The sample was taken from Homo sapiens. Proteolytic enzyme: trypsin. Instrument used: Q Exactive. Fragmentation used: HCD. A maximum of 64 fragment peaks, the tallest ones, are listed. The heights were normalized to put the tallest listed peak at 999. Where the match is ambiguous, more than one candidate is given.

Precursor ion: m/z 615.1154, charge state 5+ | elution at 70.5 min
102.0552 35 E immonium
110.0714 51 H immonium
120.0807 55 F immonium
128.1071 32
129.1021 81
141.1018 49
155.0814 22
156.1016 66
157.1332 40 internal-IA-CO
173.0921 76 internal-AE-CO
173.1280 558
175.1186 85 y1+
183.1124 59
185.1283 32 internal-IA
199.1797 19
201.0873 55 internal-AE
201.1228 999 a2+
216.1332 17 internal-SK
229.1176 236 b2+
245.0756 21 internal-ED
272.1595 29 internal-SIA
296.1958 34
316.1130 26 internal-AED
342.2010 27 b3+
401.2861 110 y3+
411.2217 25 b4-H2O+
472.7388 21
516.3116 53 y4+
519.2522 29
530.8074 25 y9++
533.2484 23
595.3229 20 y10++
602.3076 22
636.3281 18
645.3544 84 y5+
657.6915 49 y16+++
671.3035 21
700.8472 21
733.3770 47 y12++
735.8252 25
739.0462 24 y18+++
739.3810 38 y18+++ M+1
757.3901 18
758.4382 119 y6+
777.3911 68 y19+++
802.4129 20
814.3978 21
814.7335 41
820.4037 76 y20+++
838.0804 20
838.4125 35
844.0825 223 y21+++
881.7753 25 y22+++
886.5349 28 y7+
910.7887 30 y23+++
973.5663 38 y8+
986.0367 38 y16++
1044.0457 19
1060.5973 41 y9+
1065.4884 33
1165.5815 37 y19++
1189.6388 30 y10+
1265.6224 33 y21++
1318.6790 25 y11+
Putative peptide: DIISIAEDEDLRVHFEESSKLEDLLR
ID confidence: 99%
Could also be: none
Mods: none | Calculated mass: 3070.5459 Da | Share of listed intensity explained: 70% | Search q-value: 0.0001 | Residues whose order the peaks leave open: D1-I2, E9-D10, L11-H14